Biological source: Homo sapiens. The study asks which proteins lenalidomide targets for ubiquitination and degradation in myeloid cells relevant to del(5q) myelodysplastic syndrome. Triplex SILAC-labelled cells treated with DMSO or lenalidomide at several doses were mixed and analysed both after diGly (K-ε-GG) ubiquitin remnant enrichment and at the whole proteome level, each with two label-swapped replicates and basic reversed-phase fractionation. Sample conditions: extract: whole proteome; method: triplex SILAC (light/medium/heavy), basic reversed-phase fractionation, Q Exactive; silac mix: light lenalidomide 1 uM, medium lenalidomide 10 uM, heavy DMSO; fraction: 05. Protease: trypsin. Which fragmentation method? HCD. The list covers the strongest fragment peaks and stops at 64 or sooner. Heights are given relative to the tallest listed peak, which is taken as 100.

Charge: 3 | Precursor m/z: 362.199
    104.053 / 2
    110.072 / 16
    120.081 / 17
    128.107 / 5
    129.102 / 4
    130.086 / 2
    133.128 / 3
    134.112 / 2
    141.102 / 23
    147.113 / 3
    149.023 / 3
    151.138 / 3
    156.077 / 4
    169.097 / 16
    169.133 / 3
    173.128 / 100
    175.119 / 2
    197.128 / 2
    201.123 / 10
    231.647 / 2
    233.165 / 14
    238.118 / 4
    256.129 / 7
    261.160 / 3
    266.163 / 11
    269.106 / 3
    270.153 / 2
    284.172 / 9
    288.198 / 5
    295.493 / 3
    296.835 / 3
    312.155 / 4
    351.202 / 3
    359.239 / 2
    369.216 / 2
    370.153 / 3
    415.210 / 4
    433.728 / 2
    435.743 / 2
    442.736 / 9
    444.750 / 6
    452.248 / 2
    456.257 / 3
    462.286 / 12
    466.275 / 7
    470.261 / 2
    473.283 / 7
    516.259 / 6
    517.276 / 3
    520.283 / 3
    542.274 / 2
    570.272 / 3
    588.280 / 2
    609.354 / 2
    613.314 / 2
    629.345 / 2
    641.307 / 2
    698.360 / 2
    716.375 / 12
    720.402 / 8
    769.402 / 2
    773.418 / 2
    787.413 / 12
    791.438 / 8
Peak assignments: 104.053 [immonium M], 110.072 [immonium H], 129.102 [y1-H2O+], 130.086 [y1-NH3+], 141.102 [internal-PA-CO], 147.113 [y1+], 169.097 [internal-PA], 173.128 [a2+], 201.123 [b2+], 238.118 [internal-PAS-H2O], 256.129 [internal-PAS], 266.163 [y2-H2O+], 269.106 [internal-MH], 284.172 [y2+], 295.493 [y8+++], 351.202 [b4-H2O+], 369.216 [b4+], 370.153 [internal-TMH], 415.210 [y3+], 433.728 [y8-H2O++], 442.736 [y8++], 470.261 [internal-PASIT], 516.259 [y4+], 629.345 [y5+], 698.360 [y6-H2O+], 716.375 [y6+], 769.402 [y7-H2O+], 787.413 [y7+]
Suggested sequence: SLPASITMHK, confident, 99%
Elemental formula: C47H81N13O14S
From protein: Histone-lysine N-methyltransferase NSD3 (NSD3, Q9BZ95)
Species: Homo sapiens
Neutral mass: 1083.575 Da